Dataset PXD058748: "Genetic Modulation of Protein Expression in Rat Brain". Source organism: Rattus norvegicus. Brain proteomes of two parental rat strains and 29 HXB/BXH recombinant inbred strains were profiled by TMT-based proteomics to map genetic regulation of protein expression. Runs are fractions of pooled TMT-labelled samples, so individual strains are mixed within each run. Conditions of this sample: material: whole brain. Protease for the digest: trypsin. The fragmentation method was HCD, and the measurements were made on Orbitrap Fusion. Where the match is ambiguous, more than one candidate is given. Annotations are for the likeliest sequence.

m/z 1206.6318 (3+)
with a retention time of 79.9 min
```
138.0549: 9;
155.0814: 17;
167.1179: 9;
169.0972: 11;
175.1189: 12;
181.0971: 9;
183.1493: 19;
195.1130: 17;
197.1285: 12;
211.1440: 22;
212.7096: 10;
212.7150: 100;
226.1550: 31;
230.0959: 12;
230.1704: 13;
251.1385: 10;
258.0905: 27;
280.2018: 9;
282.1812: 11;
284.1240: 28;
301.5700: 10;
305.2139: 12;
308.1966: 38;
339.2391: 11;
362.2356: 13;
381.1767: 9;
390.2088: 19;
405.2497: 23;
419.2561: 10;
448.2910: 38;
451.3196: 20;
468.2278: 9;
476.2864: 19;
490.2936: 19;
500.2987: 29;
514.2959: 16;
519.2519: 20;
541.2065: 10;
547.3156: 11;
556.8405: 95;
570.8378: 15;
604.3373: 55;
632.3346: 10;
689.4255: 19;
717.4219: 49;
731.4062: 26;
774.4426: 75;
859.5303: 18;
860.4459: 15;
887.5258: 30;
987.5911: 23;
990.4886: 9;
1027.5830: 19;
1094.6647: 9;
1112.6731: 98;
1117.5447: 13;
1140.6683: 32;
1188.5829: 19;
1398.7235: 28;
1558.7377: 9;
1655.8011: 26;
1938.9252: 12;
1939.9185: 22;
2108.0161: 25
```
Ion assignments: y1 +R = 175.1189, y3 +TN = 390.2088, y4 +E = 519.2519, y5 +I = 632.3346, y6 +V = 731.4062, y7 +E = 860.4459, y9 +QE = 1117.5447, y10 +A = 1188.5829, y12 +PL = 1398.7235, y13 +C[Carbamidomethyl] = 1558.7377, y14 +P = 1655.8011, y17 +PGE = 1938.9252, b1 +[TMTpro]-G = 362.2356, b2 +G = 419.2561, b3 +A = 490.2936, b4 +G = 547.3156, b5 +G = 604.3373, b6 +L = 717.4219, b7 +G = 774.4426, b8 +I = 887.5258, b10-CH4SO = 1027.5830, b11-CH4SO = 1140.6683, a6 = 689.4255, a8 = 859.5303, int. LPA = 282.1812, int. PGE = 284.1240, int. LPP = 308.1966, int. PGEP = 381.1767, int. PPLP = 405.2497, int. PC[Carbamidomethyl]PL = 468.2278, int. PPLPA = 476.2864, int. PGEPC[Carbamidomethyl] = 541.2065, whole tag = 305.2139, y17 M+1 = 1939.9185
Top candidate: [TMTpro]-GGAGGLGIM[Oxidation]GLPPLPAPGEPC[Carbamidomethyl]PLAQEEVIETNR
Estimated confidence: 0.90
Mods: a TMTpro tag on the N-terminus, oxidation on M9 and carbamidomethylation on C21
Chemical formula: C151[13C]7H258N40[15N]2O50S2
Precursor error: +5.0 ppm
Bonds covered: 20 of 32
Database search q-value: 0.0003
From protein: Voltage-gated potassium channel KCNC3 (Kcnc3, Q01956)
Protein positions: 627-659
Precursor neutral mass: 3616.874 Da
Order not shown by the fragments: M9-A16, P17-E19, P22-L23, Q25-E26, T31-N32